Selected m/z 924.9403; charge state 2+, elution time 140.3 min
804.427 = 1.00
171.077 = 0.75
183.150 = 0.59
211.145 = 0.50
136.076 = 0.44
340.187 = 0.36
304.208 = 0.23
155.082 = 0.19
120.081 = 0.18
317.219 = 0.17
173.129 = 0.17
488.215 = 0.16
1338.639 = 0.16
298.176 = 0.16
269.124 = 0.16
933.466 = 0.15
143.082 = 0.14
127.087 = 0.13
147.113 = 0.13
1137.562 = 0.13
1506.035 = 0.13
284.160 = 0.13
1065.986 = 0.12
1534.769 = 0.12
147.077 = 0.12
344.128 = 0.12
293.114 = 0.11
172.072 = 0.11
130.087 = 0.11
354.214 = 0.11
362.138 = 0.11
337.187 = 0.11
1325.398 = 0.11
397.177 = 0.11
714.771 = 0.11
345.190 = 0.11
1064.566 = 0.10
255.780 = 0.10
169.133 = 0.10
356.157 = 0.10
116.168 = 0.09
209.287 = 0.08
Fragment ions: y1 147.113; y3 317.219; y8 804.427; y9 933.466; y11 1137.562; y13 1338.639; b2 172.072; b3 269.124; y1-NH3 130.087; PLE internal 340.187; PGAFD internal 488.215; imm. F 120.081
Best candidate: GNPLENSGFEPGAFDGLK (strong, 90%)
Theoretical neutral mass: 1847.8690 Da
Precursor error: -1.6 ppm
Taxon: Homo sapiens
Residues the ladder does not order: G1-N2, L4-E5, N6-S7, G8-F9, P11-D15, G16-L17

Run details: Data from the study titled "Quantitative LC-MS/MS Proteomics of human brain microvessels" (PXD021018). The sample derives from Homo sapiens. The sample: material: brain microvessels; extract: tryptic peptides (FASP). Cleavage enzyme: trypsin. The spectra come from Q Exactive HF, and fragmentation was by HCD.